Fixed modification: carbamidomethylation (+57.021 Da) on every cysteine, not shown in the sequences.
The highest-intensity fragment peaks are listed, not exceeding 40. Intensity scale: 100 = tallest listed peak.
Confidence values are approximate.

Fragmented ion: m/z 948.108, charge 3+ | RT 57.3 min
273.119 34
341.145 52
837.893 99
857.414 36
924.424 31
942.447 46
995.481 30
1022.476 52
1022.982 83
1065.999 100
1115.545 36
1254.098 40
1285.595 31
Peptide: QGSPDQVSPVSEM[Oxidation]TSTSLYQDKQEGK
How sure: weak, 60%
Alternatives: none of these [weak, 40%]
Peak identities:
1066.00,y19^2
1022.98,y18^2 isotope
1022.48,y18^2
341.15,int. PDQ
942.45,parent-NH3^3
1115.55,y20^2
273.12,b3
1285.60,y23^2
924.42,y16^2
995.48,b10

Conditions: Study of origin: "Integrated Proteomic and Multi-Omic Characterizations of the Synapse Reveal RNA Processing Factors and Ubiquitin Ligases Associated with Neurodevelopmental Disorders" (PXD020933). Species in the dataset: Homo sapiens and Mus musculus. Sample conditions: material: fetal cortex; time: third trimester; extract: postsynaptic density fraction. Digestion was done with trypsin. Note that the data were acquired on Q Exactive with HCD fragmentation.